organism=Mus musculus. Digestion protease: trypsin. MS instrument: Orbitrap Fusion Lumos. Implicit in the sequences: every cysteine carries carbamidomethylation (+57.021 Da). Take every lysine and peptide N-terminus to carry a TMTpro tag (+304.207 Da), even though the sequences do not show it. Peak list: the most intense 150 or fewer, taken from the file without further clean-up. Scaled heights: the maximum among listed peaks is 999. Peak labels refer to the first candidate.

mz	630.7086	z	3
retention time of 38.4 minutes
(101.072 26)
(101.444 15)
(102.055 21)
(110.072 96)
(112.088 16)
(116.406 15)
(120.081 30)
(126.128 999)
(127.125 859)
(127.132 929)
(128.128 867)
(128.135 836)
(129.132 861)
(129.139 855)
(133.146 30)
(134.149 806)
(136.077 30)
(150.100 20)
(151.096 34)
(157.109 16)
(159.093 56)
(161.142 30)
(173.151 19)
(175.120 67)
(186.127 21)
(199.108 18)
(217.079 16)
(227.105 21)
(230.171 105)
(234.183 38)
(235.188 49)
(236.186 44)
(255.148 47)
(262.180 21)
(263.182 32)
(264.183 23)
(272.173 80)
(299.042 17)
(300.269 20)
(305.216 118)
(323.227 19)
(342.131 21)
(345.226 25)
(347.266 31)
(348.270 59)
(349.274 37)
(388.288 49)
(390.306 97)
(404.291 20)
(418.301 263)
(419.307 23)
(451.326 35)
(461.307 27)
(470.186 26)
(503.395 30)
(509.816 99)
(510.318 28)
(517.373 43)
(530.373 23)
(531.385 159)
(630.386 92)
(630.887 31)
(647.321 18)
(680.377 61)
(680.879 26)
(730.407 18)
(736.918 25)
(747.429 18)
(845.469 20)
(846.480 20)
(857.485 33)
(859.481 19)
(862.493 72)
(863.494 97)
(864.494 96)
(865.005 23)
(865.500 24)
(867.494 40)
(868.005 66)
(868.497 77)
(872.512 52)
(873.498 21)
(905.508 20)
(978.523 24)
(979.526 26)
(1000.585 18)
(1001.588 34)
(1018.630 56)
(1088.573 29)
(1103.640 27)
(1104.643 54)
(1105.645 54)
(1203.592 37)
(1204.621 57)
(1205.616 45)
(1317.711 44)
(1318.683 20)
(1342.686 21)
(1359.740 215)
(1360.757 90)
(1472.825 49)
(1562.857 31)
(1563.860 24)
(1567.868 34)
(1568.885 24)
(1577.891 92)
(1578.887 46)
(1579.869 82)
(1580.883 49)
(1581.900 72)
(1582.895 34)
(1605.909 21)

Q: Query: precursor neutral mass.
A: First m/z − 1.00728, then × 3: 1889.104 Da.

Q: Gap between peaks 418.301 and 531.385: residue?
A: The residue matching the gap of 113.084 is leucine or isoleucine (L/I), residue mass 113.084.

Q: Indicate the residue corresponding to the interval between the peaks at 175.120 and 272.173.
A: They sit 97.053 apart, and that matches proline (P) (residue mass 97.053).

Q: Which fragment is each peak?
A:
immonium Q	101.072
immonium E	102.055
immonium R-NH3	112.088
reporter	126.128
reporter	127.125
reporter	127.132
reporter	128.128
reporter	128.135
reporter	129.132
reporter	129.139
reporter	133.146
reporter	134.149
y1-H2O	157.109
immonium W	159.093
y1	175.120
y2-NH3	255.148
y2	272.173
whole tag	305.216
int PED	342.131
a1	390.306
b1	418.301
b1+i	419.307
a2	503.395
y5^2	509.816
y5^2+i	510.318
b2	531.385
y8^2	680.377
y8^2+i	680.879
y9^2	736.918
b5	872.512
y5-NH3	1001.588
y5	1018.630
int PEDQWK	1088.573
y8	1359.740
y9	1472.825

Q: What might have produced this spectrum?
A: LLPEDQWKPR
Assignment confidence: 95%

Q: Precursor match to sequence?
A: m/z (calc) = 630.7079; error = +1.0 ppm.

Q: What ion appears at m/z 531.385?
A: m/z: 531.385 | Ion: b2 | Description: the first 2 residues (LL), charge 1+

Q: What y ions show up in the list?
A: y1, y2, y5, y8 and y9.